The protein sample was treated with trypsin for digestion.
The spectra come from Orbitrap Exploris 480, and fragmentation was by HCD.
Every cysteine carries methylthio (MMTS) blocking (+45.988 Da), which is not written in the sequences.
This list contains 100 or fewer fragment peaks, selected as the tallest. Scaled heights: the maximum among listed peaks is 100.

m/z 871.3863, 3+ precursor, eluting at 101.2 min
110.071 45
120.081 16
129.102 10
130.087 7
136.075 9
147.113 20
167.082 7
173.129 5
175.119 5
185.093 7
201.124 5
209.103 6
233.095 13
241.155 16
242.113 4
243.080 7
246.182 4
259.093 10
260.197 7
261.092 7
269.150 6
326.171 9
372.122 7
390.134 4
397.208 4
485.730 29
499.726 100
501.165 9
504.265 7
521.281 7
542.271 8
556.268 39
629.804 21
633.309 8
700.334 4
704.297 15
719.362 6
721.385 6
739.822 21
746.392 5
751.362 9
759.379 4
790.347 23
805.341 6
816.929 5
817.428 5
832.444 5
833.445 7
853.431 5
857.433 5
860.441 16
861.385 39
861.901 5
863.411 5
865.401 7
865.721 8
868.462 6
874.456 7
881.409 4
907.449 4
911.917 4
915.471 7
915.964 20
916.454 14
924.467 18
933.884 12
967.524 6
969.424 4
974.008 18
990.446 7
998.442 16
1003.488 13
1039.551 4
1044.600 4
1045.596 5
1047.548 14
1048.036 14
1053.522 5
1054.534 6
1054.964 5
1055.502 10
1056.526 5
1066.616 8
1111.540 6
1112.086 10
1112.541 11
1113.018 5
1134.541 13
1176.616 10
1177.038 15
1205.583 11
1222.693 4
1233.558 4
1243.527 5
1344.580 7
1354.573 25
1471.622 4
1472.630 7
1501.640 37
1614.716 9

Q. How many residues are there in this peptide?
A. It contains 21 residues.

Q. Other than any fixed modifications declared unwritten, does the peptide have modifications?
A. Negative.

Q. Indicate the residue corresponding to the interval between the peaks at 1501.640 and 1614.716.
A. The interval measures 113.076 and matches leucine or isoleucine (L/I), residue mass 113.084.

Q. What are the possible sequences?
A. RFQQDDAHIFCAMEQIEDEIK
P(correct): 90%

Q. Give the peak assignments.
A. 499.726 b(8) 2+ | 110.071 imm H | 861.385 b(7) | 556.268 b(9) 2+ | 1501.640 y(12) | 1354.573 y(11) | 790.347 b(6) | 739.822 b(12) 2+ | 629.804 b(10) 2+ | 147.113 y(1) | 998.442 b(8) | 120.081 imm F | 704.297 b(11) 2+ | 1003.488 y(8) | 1134.541 y(9) | 233.095 int ME-CO | 933.884 b(15) 2+ | 1205.583 y(10) | 129.102 y(1)-H2O | 1614.716 y(13) | 865.721 precursor-NH3 3+ | 633.309 y(5) | 865.401 precursor-H2O 3+ | 260.197 y(2) | 504.265 y(4) | 243.080 int ME-H2O | 874.456 y(7) | 130.087 y(1)-NH3 | 990.446 b(16) 2+ | 261.092 int ME | 805.341 b(13) 2+ | 209.103 int AH | 1111.540 b(9) | 746.392 y(6) | 857.433 y(7)-NH3 | 1054.964 b(17) 2+ | 911.917 y(15) 2+ | 969.424 y(16) 2+

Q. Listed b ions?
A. b6, b7, b8, b9, b10, b11, b12, b13, b15, b16 and b17.

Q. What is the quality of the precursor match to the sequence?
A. Against the calculated m/z of 871.3908, the error is -5.1 ppm.